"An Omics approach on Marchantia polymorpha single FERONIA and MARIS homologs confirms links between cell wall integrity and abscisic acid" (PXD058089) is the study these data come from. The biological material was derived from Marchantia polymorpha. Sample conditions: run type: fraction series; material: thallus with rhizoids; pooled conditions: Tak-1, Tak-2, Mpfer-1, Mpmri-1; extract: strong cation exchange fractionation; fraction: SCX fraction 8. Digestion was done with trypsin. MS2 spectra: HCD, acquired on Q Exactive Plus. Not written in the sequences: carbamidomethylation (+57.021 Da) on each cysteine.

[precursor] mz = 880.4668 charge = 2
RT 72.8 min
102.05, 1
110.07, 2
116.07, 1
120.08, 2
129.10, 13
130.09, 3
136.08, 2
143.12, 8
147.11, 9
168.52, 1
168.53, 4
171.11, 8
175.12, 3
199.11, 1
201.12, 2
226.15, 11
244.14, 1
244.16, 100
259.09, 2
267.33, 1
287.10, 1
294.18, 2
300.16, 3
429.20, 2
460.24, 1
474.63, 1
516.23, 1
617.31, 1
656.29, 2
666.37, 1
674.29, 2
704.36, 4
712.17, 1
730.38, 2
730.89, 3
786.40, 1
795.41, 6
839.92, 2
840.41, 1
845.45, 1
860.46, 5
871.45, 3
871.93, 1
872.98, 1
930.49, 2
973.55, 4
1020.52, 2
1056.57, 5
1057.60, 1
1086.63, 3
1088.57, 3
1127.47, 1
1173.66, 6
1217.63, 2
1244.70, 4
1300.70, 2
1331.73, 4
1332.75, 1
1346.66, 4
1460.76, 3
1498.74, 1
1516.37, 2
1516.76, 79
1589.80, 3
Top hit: AVEESASLIRPFTDPK
Certainty: near certain, 99%
Close rivals: none
Modifications: none; Monoisotopic mass: 1758.9152 Da; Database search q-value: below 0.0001; From protein: glutaminase (AXG93_1617s1070, A0A176W7M0); Location: 227-242; Protein's organism: Marchantia polymorpha; Residues the ladder does not order: A1-V2, P11-F12, T13-D14
Fragment matches: 244.16 (y2), 1516.76 (b14), 129.10 (y1-H2O), 226.15 (y2-H2O), 147.11 (y1), 171.11 (b2), 143.12 (a2), 795.41 (y14++), 1173.66 (y10), 1056.57 (b10), 860.46 (y7), 973.55 (y8), 704.36 (y6), 1331.73 (y12), 1244.70 (y11), 730.89 (y13++), 1589.80 (y14), 300.16 (b3), 1086.63 (y9), 130.09 (y1-NH3), 1460.76 (y13), 259.09 (internal EE), 120.08 (immonium F), 429.20 (b4), 1300.70 (b12), 201.12 (internal SL), 674.29 (b7), 656.29 (b7-H2O), 516.23 (b5), 1498.74 (b14-H2O), 666.37 (y12++), 460.24 (y4), 786.40 (y14-H2O++), 102.05 (immonium E)